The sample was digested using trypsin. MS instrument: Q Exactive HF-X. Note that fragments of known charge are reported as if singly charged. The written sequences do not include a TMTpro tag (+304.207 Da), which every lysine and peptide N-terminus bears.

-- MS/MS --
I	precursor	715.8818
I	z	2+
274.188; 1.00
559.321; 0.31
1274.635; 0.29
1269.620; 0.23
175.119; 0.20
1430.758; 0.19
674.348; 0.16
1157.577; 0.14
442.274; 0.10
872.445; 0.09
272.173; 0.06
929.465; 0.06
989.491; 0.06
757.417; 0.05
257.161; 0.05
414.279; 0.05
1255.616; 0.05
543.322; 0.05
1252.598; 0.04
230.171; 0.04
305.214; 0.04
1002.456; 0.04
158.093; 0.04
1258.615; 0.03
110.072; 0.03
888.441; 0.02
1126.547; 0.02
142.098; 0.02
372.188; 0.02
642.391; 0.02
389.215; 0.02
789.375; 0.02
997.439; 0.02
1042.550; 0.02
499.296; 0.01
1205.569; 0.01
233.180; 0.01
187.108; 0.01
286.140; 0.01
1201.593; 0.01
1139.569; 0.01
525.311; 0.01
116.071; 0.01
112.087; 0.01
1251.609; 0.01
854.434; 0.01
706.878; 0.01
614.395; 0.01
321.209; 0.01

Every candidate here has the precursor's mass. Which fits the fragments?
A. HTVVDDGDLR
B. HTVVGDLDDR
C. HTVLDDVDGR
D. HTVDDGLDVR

D, i.e. HTVDDGLDVR.

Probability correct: 99%
Ions assigned:
y1	175.12
y2	274.19
y3	389.22
y5	559.32
y6	674.35
y7	789.38
y8	888.44
y9	989.49
b1	442.27
b2	543.32
b3	642.39
b4	757.42
b5	872.45
b6	929.47
b7	1042.55
b8	1157.58
y1-17	158.09
y2-17	257.16
y3-17	372.19
b2-18	525.31
b5-18	854.43
b8-18	1139.57
a1	414.28
a3	614.40
prec-18^2	706.88
prec	1430.76
DGL internal	286.14
imm H	110.07
imm R-17	112.09
tag ion	305.21